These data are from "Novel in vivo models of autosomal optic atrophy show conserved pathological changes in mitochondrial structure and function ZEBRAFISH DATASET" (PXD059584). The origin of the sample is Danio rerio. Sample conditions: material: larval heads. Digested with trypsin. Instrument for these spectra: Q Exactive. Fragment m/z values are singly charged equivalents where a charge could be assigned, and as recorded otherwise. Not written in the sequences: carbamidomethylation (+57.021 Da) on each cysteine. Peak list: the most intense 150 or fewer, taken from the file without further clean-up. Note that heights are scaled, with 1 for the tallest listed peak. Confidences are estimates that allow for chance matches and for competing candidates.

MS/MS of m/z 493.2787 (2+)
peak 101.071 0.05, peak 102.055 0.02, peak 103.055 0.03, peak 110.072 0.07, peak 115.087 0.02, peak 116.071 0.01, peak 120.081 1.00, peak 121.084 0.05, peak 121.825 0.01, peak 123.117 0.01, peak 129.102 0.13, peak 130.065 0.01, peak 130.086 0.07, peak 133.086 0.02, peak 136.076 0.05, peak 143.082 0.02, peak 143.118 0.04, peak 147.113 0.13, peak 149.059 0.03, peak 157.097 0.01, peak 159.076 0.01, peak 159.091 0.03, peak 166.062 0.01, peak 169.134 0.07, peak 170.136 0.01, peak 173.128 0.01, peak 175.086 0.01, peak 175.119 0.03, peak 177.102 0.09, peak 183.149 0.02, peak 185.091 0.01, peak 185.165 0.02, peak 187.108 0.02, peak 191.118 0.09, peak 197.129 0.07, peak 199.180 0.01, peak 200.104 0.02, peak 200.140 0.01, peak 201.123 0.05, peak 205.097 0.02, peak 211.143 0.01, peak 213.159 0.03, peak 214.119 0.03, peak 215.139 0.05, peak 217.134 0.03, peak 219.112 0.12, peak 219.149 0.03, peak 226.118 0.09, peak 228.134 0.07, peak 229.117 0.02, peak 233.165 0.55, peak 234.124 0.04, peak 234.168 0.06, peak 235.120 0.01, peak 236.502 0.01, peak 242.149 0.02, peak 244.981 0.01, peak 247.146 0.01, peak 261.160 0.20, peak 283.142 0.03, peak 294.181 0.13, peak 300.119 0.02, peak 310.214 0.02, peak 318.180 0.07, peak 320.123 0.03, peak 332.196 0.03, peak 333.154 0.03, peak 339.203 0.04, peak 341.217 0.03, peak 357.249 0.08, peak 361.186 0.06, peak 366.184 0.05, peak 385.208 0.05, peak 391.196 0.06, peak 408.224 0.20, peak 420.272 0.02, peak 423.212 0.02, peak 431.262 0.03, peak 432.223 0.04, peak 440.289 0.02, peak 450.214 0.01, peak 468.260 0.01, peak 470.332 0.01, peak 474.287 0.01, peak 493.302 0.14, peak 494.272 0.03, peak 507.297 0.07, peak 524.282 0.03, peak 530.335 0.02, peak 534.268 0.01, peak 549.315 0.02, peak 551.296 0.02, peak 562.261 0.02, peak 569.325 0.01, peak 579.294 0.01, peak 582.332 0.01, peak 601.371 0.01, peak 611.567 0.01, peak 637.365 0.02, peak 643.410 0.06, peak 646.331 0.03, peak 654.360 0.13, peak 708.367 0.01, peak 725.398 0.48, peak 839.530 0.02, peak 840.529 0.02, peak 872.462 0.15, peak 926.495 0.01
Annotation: 147.113: y1, 294.181: y2, 408.224: y3, 507.297: y4, 654.360: y5, 725.398: y6, 872.462: y7, 261.160: b2, 332.196: b3, 129.102: y1-H2O, 130.086: y1-NH3, 391.196: y3-NH3, 708.367: y6-NH3, 233.165: a2, 191.118: int. FA-CO, 214.119: int. VN, 219.112: int. FA, 219.149: int. FV-CO, 247.146: int. FV, 318.180: int. AFV, 361.186: int. FVN, 366.184: int. FAF, 432.223: int. AFVN, 120.081: F immonium, 121.084: F immonium iso1, 234.168: a2 iso1
Possible identities:
1) LFAFVNFK: secure, 99%
PTMs: none
Formula: C51H72N10O10
Theoretical neutral mass: 984.5433 Da
Precursor error: -0.4 ppm
Bonds covered: 7 of 7
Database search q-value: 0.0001
Organism: Danio rerio
Measured neutral mass: 984.543 Da
Stretches of unproven order: none